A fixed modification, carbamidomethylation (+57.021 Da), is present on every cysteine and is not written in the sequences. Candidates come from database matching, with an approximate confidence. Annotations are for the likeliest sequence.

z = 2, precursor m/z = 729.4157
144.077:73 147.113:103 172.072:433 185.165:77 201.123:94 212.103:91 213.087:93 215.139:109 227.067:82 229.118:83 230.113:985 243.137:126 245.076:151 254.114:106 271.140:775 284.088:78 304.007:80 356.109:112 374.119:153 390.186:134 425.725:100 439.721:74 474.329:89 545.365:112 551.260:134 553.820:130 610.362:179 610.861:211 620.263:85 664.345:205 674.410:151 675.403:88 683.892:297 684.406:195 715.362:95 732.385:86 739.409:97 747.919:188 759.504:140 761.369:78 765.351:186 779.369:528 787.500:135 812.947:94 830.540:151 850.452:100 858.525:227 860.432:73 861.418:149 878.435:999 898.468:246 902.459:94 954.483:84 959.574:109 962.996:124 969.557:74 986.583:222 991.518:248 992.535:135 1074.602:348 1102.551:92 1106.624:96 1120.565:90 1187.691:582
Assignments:
| m/z | ion |
|---|---|
| 147.113 | y1 +K |
| 474.329 | y4 +TIL |
| 545.365 | y5 +A |
| 759.504 | y7 +TI |
| 830.540 | y8 +A |
| 959.574 | y9 +E |
| 1074.602 | y10 +D |
| 1187.691 | y11 +L |
| 172.072 | b2 +NG |
| 271.140 | b3 +V |
| 254.114 | b3-NH3 |
| 144.077 | a2 |
Best match: NGVLDEATIATILK (confidence 0.99)
Mods: none | Chemical formula: C64H112N16O22 | Theoretical neutral mass: 1456.8137 Da | Precursor mass error: +2.2 ppm | Explained intensity: 25% | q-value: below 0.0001 | From protein: Serine/threonine-protein kinase OSR1 (OXSR1, F1MYV9) | Location: 115-128 | Species: Bos taurus | Precursor neutral mass: 1456.817 Da | Residues whose order the peaks leave open: N1-G2, T8-I9, T11-L13

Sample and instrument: Material from Bos taurus was analysed. Experimental condition: material: hypothalamic arcuate nucleus. Digestion of the proteins employed trypsin. The measurements used Q Exactive HF as the mass spectrometer and HCD for fragmentation.